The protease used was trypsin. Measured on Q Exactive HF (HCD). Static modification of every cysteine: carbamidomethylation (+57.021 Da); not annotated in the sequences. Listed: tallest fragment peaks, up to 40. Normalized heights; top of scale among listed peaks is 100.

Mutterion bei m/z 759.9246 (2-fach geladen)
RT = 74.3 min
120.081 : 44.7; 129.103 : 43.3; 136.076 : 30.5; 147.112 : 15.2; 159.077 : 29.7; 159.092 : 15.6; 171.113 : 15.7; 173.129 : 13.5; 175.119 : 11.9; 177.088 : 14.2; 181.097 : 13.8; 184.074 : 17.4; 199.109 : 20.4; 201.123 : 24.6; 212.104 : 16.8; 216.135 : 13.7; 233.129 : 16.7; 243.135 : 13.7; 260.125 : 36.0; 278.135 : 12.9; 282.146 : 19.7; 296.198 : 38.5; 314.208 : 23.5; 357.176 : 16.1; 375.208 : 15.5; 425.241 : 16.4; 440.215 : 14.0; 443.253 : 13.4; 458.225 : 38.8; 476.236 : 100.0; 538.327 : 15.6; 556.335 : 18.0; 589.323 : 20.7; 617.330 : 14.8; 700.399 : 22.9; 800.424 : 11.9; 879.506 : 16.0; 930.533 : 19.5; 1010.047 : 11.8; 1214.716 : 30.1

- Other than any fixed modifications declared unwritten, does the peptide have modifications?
  No, there is none to report.

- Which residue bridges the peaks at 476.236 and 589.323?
  The separation is 113.087, consistent with leucine or isoleucine (L/I) at residue mass 113.084.

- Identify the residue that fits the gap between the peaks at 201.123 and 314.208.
  That is a gap of 113.085, so it matches leucine or isoleucine (L/I) (residue mass 113.084).

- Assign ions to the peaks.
  - 177.088: y2 +GT
- 278.135: y3 +T
- 476.236: y5 +PT
- 589.323: y6 +L
- 201.123: b2 +IS
- 314.208: b3 +L
- 556.335: b5 +LE
- 930.533: b8 +LNF
- 159.077: y2-H2O
- 260.125: y3-H2O
- 458.225: y5-H2O
- 296.198: b3-H2O
- 538.327: b5-H2O
- 173.129: a2
- 171.113: internal-PT-CO
- 181.097: internal-PT-H2O
- 199.109: internal-PT
- 243.135: internal-LE
- 357.176: internal-ELN
- 443.253: internal-SLLE
- 120.081: F immonium

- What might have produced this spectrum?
  ISLLELNFLPTTGT
Probability: 99%

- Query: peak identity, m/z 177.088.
  m/z 177.088: y2, the last 2 residues (GT), charge 1+.

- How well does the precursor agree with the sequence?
  With a calculated m/z of 759.9243, the error comes to +0.4 ppm.